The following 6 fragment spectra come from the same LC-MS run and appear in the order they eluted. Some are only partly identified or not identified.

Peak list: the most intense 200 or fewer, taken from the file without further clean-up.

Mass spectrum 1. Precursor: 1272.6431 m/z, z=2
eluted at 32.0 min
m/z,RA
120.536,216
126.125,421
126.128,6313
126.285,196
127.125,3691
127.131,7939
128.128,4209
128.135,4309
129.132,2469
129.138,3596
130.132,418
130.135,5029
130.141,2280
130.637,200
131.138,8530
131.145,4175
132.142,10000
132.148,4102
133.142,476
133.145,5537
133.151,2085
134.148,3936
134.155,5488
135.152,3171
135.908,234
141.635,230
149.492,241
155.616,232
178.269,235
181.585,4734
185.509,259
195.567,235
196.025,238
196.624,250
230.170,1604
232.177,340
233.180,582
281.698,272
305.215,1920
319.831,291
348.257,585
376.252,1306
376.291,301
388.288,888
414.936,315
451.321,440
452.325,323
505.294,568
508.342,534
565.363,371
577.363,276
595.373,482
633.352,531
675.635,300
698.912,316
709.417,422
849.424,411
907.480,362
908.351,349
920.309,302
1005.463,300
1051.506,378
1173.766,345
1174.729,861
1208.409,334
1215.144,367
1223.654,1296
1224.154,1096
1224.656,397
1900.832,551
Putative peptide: (tmtpro)-AEQSENSGK(tmtpro)S(ph)ENSGK(tmtpro)
Conf.: 90%
Not ruled out: (tmtpro)-AEQSENS(ph)GK(tmtpro)SENSGK(tmtpro) (confidence 5%)
Modifications: a TMTpro tag on the N-terminus, a TMTpro tag on K9, phosphorylation on S10 and a TMTpro tag on K15
Chemical formula: C83[13C]21H174N23[15N]6O41P
Stretches of unproven order: S4-E5, N6-K9, S10-E11
Fragment annotation, taking the likeliest candidate: reporter 126.13, reporter 126.13, reporter 127.13, reporter 127.13, reporter 128.13, reporter 128.14, reporter 129.13, reporter 129.14, reporter 130.13, reporter 130.14, reporter 130.14, reporter 131.14, reporter 131.15, reporter 132.14, reporter 132.15, reporter 133.14, reporter 133.15, reporter 133.15, reporter 134.15, reporter 134.16, reporter 135.15, intact tag 305.22, a1 348.26, b1 376.25, y1 451.32, b2 505.29, y2 508.34, y3-H2O 577.36, y3 595.37, b3 633.35, y8-H3PO4^2+ 698.91, y4 709.42, b5 849.42, y6-H3PO4 907.48, y6 1005.46, p-H3PO4^2+ 1223.65, p-H3PO4^2+ iso1 1224.15, p-H3PO4^2+ iso2 1224.66

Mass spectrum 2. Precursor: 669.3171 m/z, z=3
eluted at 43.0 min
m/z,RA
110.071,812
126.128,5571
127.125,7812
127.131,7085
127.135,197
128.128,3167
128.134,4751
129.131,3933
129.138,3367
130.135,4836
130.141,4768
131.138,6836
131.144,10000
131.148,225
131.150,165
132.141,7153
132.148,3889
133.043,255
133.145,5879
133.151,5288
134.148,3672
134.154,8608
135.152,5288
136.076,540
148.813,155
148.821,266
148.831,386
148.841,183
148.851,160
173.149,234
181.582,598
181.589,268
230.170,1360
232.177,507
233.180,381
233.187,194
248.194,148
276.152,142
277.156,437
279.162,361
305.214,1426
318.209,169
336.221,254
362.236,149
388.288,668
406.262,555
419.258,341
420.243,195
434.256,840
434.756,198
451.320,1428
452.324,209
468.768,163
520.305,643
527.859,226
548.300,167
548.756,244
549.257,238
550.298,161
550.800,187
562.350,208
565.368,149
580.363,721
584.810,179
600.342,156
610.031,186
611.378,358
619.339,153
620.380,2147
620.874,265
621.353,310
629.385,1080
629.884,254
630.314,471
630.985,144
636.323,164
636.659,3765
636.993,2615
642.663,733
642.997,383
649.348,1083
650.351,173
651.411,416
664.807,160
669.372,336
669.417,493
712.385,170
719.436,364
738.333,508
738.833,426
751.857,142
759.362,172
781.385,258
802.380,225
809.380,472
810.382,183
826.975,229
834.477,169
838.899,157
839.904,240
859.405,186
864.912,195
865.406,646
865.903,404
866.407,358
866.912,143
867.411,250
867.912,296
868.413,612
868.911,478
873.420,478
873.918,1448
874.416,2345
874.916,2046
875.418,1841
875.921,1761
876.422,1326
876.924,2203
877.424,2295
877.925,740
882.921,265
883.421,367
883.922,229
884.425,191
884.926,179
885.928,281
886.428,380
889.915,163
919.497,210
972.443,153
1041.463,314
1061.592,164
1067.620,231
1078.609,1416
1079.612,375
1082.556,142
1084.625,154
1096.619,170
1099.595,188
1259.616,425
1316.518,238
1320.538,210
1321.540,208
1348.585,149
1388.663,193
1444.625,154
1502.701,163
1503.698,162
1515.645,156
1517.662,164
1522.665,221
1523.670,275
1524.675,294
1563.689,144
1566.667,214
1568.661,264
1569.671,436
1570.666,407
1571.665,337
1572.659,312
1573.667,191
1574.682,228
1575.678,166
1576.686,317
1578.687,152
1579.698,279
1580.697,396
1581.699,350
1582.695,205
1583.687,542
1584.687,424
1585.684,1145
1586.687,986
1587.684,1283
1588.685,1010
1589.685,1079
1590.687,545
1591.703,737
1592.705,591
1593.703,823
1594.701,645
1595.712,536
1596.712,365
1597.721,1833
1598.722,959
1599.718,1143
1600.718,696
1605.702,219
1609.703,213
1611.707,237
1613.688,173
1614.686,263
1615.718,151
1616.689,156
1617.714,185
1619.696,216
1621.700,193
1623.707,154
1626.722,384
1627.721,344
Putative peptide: (tmtpro)-TNEC(cam)YS(ph)MREK(tmtpro)
Conf.: 99%
Modifications: a TMTpro tag on the N-terminus, carbamidomethylation on C4, phosphorylation on S6 and a TMTpro tag on K10
Chemical formula: C68[13C]14H135N18[15N]4O29PS2
Stretches of unproven order: M7-R8
Fragment annotation: reporter 126.13, reporter 127.13, reporter 127.13, reporter 127.14, reporter 128.13, reporter 128.13, reporter 129.13, reporter 129.14, reporter 130.14, reporter 130.14, reporter 131.14, reporter 131.14, reporter 131.15, reporter 131.15, reporter 132.14, reporter 132.15, imm C(cam) 133.04, reporter 133.15, reporter 133.15, reporter 134.15, reporter 134.15, reporter 135.15, imm Y 136.08, intact tag 305.21, b1 406.26, y4^2+ 434.26, y4^2+ iso1 434.76, y1 451.32, y1 iso1 452.32, y5-H3PO4^2+ 468.77, b2 520.31, y6-H3PO4^2+ 550.30, y6-H3PO4^2+ iso1 550.80, y2-H2O 562.35, y2 580.36, a3 621.35, y7-H3PO4^2+ 630.31, p-H3PO4^3+ 636.66, p-H3PO4^3+ iso1 636.99, b3 649.35, b3 iso1 650.35, b8-H3PO4^2+ 664.81, y3-NH3 719.44, y9-H3PO4^2+ 751.86, a4 781.39, b4 809.38, b4 iso1 810.38, b5 972.44, b6-H3PO4 1041.46, y6-H3PO4 1099.60, y7-H3PO4 1259.62, y8-H3PO4 1388.66, y9-H3PO4 1502.70, y9-H3PO4 iso1 1503.70

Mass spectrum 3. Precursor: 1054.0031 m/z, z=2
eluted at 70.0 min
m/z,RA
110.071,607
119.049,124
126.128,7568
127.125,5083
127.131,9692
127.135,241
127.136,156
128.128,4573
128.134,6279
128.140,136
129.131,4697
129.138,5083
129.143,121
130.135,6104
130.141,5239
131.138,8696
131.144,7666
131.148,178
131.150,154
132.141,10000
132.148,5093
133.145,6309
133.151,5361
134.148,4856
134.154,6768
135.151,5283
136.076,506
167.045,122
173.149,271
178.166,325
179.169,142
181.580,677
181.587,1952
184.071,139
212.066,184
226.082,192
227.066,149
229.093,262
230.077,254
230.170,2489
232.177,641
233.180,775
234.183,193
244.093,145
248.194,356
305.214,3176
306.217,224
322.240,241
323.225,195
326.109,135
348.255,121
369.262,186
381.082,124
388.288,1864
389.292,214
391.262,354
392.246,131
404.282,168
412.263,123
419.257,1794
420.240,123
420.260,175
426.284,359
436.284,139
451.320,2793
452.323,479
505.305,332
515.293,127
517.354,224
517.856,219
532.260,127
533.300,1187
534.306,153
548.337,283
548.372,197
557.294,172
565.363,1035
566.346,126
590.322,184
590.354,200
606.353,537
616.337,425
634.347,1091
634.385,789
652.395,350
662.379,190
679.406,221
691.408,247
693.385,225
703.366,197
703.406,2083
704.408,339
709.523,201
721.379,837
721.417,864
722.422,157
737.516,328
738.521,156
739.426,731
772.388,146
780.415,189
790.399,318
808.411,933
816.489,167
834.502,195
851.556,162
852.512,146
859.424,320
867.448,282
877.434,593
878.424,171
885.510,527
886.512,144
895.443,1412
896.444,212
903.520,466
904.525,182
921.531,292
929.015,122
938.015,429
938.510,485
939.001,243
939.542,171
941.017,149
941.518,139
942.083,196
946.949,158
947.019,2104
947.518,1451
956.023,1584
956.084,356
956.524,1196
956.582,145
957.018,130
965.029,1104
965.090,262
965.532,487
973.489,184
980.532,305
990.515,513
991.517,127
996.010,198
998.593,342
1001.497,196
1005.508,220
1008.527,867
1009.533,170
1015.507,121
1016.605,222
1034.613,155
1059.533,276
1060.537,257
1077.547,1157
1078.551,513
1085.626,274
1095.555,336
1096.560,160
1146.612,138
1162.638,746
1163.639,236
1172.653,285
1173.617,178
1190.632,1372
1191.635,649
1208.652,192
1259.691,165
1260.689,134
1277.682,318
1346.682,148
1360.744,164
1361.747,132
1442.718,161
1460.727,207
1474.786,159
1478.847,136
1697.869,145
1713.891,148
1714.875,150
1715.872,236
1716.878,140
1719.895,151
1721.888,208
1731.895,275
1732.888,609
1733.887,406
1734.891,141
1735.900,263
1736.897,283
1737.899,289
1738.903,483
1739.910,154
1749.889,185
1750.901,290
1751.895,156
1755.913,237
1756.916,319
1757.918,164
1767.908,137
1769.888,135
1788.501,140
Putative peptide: (tmtpro)-NNTSSSIS(ph)IS(ph)SNK(tmtpro)
Conf.: 50%
Not ruled out: (tmtpro)-NNTSSSIS(ph)ISS(ph)NK(tmtpro) (confidence 45%)
Fragment annotation, taking the likeliest candidate: reporter 126.13, reporter 127.13, reporter 127.13, reporter 127.14, reporter 127.14, reporter 128.13, reporter 128.13, reporter 128.14, reporter 129.13, reporter 129.14, reporter 129.14, reporter 130.14, reporter 130.14, reporter 131.14, reporter 131.14, reporter 131.15, reporter 131.15, reporter 132.14, reporter 132.15, reporter 133.15, reporter 133.15, reporter 134.15, reporter 134.15, reporter 135.15, intact tag 305.21, intact tag iso1 306.22, a1 391.26, b1 419.26, b1 iso1 420.26, y1 451.32, y1 iso1 452.32, a2 505.31, b2-H2O 515.29, b2 533.30, b2 iso1 534.31, y2-NH3 548.34, y2 565.36, a3 606.35, b3-H2O 616.34, b3 634.35, y3-H2O 634.39, y3 652.40, a4 693.39, b4-H2O 703.37, b4 721.38, y4-H3PO4 721.42, y4-H3PO4 iso1 722.42, a5 780.42, b5-H2O 790.40, b5 808.41, y5-H3PO4 834.50, a6 867.45, b6-H2O 877.43, b6-NH3 878.42, b6 895.44, b6 iso1 896.44, a7 980.53, b7-H2O 990.52, b7-H2O iso1 991.52, y6-H3PO4 1001.50, b7 1008.53, b7 iso1 1009.53, b8-H3PO4 1077.55, b8-H3PO4 iso1 1078.55, b9-H3PO4 1190.63, b9-H3PO4 iso1 1191.64

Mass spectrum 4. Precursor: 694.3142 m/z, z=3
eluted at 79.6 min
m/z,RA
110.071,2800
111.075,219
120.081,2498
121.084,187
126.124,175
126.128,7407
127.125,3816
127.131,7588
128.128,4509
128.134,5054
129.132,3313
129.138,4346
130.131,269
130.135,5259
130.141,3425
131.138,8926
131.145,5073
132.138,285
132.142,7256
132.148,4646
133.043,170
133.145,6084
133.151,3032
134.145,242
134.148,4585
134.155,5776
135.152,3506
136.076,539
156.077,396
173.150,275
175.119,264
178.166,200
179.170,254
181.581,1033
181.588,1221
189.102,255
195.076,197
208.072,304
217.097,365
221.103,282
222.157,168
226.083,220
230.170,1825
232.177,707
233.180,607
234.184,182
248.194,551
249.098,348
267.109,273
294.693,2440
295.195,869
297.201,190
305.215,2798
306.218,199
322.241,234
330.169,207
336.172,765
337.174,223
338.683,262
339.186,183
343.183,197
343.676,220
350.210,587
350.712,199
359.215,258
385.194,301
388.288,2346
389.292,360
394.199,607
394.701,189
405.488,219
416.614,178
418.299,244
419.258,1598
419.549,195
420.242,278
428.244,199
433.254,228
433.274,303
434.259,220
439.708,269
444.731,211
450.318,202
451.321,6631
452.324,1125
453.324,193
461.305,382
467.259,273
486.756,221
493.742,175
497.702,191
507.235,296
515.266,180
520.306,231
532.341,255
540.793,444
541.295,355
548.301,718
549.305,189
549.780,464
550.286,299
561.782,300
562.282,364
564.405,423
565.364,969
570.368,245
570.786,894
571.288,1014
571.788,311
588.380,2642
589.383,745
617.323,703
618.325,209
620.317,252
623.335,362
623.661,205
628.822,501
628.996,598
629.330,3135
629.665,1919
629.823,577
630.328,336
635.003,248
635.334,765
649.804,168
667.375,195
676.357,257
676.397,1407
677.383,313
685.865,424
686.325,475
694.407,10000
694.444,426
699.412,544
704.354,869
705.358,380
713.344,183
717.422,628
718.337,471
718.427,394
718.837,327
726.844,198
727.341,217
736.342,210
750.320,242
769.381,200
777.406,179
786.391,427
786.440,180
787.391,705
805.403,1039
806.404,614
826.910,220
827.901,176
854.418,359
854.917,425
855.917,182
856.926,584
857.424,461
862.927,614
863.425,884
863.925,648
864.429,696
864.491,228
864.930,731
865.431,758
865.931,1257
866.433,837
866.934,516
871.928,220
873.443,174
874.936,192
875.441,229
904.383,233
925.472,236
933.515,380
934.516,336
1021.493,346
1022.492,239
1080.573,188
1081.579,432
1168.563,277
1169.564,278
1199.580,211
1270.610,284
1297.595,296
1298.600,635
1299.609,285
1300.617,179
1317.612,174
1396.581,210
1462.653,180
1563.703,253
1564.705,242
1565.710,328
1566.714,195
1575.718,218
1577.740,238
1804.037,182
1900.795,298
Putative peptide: (tmtpro)-NESS(ph)TFS(ph)FEHK(tmtpro)
Conf.: 75%
Not ruled out: (tmtpro)-NESST(ph)FS(ph)FEHK(tmtpro) (confidence 20%)
Fragment annotation, taking the likeliest candidate: imm H 110.07, imm H iso1 111.08, imm F 120.08, imm F iso1 121.08, reporter 126.12, reporter 126.13, reporter 127.13, reporter 127.13, reporter 128.13, reporter 128.13, reporter 129.13, reporter 129.14, reporter 130.13, reporter 130.14, reporter 130.14, reporter 131.14, reporter 131.15, reporter 132.14, reporter 132.14, reporter 132.15, reporter 133.15, reporter 133.15, reporter 134.15, reporter 134.15, reporter 134.16, reporter 135.15, y2^2+ 294.69, y2^2+ iso1 295.20, intact tag 305.22, intact tag iso1 306.22, y3-H2O^2+ 350.21, y3-H2O^2+ iso1 350.71, y3^2+ 359.22, b1 419.26, y1 451.32, y1 iso1 452.32, y1 iso2 453.32, y5-H3PO4^2+ 467.26, a2 520.31, y6-H3PO4^2+ 540.79, y6-H3PO4^2+ iso1 541.30, b2 548.30, b2 iso1 549.31, y2-H2O 570.37, y2 588.38, y2 iso1 589.38, b3-H2O 617.32, b3-H2O iso1 618.33, b3 635.33, y3-H2O 699.41, b4-H3PO4 704.35, b4-H3PO4 iso1 705.36, y3 717.42, y9-H3PO4^2+ 718.34, y3 iso1 718.43, y9-H3PO4^2+ iso1 718.84, b5-H3PO4 805.40, b5-H3PO4 iso1 806.40, y4 864.49, y5-H3PO4 933.52, y5-H3PO4 iso1 934.52, y6-H3PO4 1080.57

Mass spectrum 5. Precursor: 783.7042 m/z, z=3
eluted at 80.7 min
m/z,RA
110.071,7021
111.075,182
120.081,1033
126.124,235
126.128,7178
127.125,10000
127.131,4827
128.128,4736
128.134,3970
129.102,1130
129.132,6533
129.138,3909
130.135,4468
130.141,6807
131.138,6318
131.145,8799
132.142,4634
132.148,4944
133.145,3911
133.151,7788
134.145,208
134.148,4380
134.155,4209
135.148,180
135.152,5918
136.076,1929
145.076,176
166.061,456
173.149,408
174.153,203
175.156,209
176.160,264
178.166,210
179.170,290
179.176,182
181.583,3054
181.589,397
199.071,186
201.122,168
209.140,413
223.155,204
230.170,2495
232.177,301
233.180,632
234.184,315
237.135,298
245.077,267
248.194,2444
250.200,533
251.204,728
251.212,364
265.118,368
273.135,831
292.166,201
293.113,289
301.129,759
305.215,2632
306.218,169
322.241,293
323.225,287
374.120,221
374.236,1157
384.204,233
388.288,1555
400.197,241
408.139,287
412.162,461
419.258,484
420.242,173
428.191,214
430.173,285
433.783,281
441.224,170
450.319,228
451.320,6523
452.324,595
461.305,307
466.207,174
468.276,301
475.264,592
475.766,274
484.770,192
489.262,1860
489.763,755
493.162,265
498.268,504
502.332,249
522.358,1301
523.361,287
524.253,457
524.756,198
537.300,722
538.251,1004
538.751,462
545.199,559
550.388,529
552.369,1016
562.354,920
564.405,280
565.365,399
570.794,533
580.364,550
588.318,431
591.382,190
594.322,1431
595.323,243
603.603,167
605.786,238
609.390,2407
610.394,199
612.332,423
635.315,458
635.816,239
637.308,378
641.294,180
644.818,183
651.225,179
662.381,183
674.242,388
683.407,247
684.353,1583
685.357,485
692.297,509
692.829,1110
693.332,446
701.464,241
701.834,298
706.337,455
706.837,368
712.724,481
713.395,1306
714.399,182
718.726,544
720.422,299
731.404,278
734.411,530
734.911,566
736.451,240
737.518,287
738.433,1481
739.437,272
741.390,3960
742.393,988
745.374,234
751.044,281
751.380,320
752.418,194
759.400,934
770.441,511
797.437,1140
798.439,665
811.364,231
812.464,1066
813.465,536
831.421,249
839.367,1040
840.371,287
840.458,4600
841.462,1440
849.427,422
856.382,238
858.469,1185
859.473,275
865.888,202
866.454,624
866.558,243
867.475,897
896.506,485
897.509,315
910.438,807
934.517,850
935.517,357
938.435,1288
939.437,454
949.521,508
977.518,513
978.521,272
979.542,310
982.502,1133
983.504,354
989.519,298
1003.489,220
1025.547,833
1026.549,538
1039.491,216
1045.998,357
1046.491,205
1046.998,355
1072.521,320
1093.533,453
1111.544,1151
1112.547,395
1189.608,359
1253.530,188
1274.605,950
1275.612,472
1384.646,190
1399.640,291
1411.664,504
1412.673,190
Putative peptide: (tmtpro)-S(ph)YGFVHYEDEESAK(tmtpro)
Conf.: 99%
Modifications: a TMTpro tag on the N-terminus, phosphorylation on S1 and a TMTpro tag on K14
Chemical formula: C90[13C]14H152N19[15N]4O36P
Stretches of unproven order: S1-G3
Fragment annotation: imm H 110.07, imm H iso1 111.08, imm F 120.08, reporter 126.12, reporter 126.13, reporter 127.13, reporter 127.13, reporter 128.13, reporter 128.13, reporter 129.13, reporter 129.14, reporter 130.14, reporter 130.14, reporter 131.14, reporter 131.15, reporter 132.14, reporter 132.15, reporter 133.15, reporter 133.15, reporter 134.15, reporter 134.15, reporter 134.16, reporter 135.15, reporter 135.15, imm Y 136.08, internal VH-CO 209.14, internal VH 237.14, internal ED 245.08, internal YE-CO 265.12, internal HY-CO 273.14, internal YE 293.11, internal HY 301.13, intact tag 305.22, intact tag iso1 306.22, internal EDE 374.12, internal FVH 384.20, internal VHY 400.20, internal YED 408.14, internal HYE-H2O 412.16, internal HYE 430.17, internal GFVH 441.22, y1 451.32, y1 iso1 452.32, b6-H3PO4^2+ 489.26, b6-H3PO4^2+ iso1 489.76, y2 522.36, y2 iso1 523.36, b2-H3PO4 537.30, b6^2+ 538.25, b6^2+ iso1 538.75, internal HYED 545.20, b7-H3PO4^2+ 570.79, y3-H2O 591.38, b3-H3PO4 594.32, b3-H3PO4 iso1 595.32, y3 609.39, y3 iso1 610.39, b8-H3PO4^2+ 635.32, b8-H3PO4^2+ iso1 635.82, b3 692.30, b9-H3PO4^2+ 692.83, b9-H3PO4^2+ iso1 693.33, y9^2+ 706.34, y9^2+ iso1 706.84, y4-H2O 720.42, y4 738.43, y4 iso1 739.44, b4-H3PO4 741.39, b4-H3PO4 iso1 742.39, p-H3PO4^3+ 751.04, p-H3PO4^3+ iso1 751.38, b4 839.37, b4 iso1 840.37, b5-H3PO4 840.46, b5-H3PO4 iso1 841.46, y5 867.48, a5 910.44, b5 938.44, b5 iso1 939.44, b6-H3PO4 977.52, b6-H3PO4 iso1 978.52, y6 982.50, y6 iso1 983.50, y7-H2O 1093.53, y7 1111.54, y7 iso1 1112.55, y8 1274.61, y8 iso1 1275.61, b9-H3PO4 1384.65, y9 1411.66, y9 iso1 1412.67

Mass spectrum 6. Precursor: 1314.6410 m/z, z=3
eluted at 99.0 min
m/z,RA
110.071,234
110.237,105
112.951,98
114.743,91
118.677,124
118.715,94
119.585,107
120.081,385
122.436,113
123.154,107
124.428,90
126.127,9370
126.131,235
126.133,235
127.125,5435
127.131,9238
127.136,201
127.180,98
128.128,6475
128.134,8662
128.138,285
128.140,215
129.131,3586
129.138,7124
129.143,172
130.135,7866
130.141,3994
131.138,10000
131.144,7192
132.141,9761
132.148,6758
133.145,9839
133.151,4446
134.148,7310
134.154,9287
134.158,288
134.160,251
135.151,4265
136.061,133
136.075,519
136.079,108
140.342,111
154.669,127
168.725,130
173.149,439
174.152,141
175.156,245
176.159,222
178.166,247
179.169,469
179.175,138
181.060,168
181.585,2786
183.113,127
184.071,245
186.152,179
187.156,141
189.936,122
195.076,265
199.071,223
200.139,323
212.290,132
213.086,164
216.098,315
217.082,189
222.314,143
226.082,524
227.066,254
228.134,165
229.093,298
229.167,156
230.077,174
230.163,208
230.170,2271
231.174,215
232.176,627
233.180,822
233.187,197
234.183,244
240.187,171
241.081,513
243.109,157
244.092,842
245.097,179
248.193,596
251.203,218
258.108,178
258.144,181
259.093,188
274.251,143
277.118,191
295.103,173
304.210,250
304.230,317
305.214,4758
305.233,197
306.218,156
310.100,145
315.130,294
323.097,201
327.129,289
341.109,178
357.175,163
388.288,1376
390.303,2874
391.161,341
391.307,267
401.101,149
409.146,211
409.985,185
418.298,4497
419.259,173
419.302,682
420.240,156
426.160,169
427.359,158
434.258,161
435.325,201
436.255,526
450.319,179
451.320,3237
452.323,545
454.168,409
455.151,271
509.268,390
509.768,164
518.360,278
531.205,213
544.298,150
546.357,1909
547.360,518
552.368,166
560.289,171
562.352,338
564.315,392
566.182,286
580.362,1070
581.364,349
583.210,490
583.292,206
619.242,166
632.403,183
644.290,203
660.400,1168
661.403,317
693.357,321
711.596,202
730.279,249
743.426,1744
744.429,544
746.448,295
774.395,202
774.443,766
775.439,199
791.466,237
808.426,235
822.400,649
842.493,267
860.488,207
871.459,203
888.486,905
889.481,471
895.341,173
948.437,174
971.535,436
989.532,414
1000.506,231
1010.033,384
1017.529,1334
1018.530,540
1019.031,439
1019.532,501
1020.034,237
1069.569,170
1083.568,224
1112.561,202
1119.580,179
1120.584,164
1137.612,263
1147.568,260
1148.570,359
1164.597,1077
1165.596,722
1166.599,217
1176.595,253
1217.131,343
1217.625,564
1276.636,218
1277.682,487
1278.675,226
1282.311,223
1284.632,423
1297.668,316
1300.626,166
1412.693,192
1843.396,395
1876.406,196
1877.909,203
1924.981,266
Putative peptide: (tmtpro)-IQNNNEFIS(ph)EQADIENIRNSQEEVYEK(tmtpro)
Conf.: 75%
Not ruled out: (tmtpro)-IQNNNEFISEQADIENIRNS(ph)QEEVYEK(tmtpro) (confidence 20%)
Fragment annotation, taking the likeliest candidate: imm F 120.08, reporter 126.13, reporter 126.13, reporter 126.13, reporter 127.13, reporter 127.13, reporter 127.14, reporter 128.13, reporter 128.13, reporter 128.14, reporter 128.14, reporter 129.13, reporter 129.14, reporter 129.14, reporter 130.14, reporter 130.14, reporter 131.14, reporter 131.14, reporter 132.14, reporter 132.15, reporter 133.15, reporter 133.15, reporter 134.15, reporter 134.15, reporter 134.16, reporter 134.16, reporter 135.15, imm Y 136.08, internal NI-CO 200.14, internal SQ 216.10, internal NE-H2O 226.08, internal NI 228.13, internal NN 229.09, internal EE-H2O 241.08, internal QN 243.11, internal NE 244.09, internal NE iso1 245.10, internal EQ 258.11, internal EE 259.09, internal EF 277.12, intact tag 305.21, intact tag iso1 306.22, internal QAD 315.13, internal IEN 357.18, a1 390.30, internal NEF 391.16, a1 iso1 391.31, b1 418.30, b1 iso1 419.30, y1 451.32, y1 iso1 452.32, a2 518.36, b2 546.36, b2 iso1 547.36, y2-H2O 562.35, y2 580.36, y2 iso1 581.36, a3 632.40, b3 660.40, b3 iso1 661.40, y3 743.43, y3 iso1 744.43, a4 746.45, b4 774.44, b4 iso1 775.44, y4 842.49, a5 860.49, b5-NH3 871.46, b5 888.49, y5 971.54, a6 989.53, b6-NH3 1000.51, b6 1017.53, b6 iso1 1018.53, b6 iso2 1019.53, y16-NH3^2+ 1112.56, b7-NH3 1147.57, b7-NH3 iso1 1148.57, b7 1164.60, b7 iso1 1165.60, b7 iso2 1166.60, y17-NH3^2+ 1176.60, b8 1277.68, b8 iso1 1278.68, y8-H2O 1297.67, y9-NH3 1412.69

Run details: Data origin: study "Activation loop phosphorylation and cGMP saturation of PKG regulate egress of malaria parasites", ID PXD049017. The material is from Plasmodium falciparum 3D7. Sample details: strain: 3D7; material: schizonts; treatment: compound 2 for 2 h then washout for 15 min; extract: phosphopeptides (SMOAC TiO2 and Fe-NTA), high pH reversed-phase fraction; tmt mix: PKG-GFP control, pkg T695A and pkg T695E lines (rapamycin treated), 3 biological x 2 technical replicates; fraction: 4. Protease: trypsin. MS/MS on Orbitrap Eclipse, fragmentation by HCD.